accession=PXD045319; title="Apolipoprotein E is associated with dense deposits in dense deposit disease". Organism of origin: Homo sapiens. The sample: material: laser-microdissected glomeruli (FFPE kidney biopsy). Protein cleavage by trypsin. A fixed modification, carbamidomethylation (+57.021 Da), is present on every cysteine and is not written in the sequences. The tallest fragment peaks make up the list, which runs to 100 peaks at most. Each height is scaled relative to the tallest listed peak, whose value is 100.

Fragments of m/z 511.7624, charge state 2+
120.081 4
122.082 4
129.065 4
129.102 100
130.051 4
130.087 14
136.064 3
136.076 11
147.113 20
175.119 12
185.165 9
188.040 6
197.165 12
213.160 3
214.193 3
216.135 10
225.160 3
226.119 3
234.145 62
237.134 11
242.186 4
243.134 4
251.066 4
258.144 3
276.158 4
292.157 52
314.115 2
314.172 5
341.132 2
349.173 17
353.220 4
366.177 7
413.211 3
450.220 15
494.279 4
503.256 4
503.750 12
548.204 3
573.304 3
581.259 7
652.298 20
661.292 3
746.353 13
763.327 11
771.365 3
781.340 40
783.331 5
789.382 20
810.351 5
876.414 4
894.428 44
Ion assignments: 147.113 [y1] | 234.145 [y2] | 349.173 [y3] | 450.220 [y4] | 581.259 [y5] | 652.298 [y6] | 781.340 [y7] | 894.428 [y8] | 242.186 [b2] | 573.304 [b5] | 789.382 [b7] | 876.414 [b8] | 129.102 [y1-H2O] | 130.087 [y1-NH3] | 216.135 [y2-H2O] | 763.327 [y7-H2O] | 225.160 [b2-NH3] | 353.220 [b3-H2O] | 771.365 [b7-H2O] | 214.193 [a2] | 503.256 [prec-NH3^2] | 243.134 [int. LE] | 314.172 [int. LEA]
Peptide call: KLEAMTN(deam)SK, probability 99%
Mods: deamidation on N7; Formula: C42H75N11O16S; Calculated monoisotopic mass: 1021.5114 Da; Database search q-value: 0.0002; From protein: Vinculin (VCL, P18206); Taxon: Homo sapiens; Observed mass: 1021.510 Da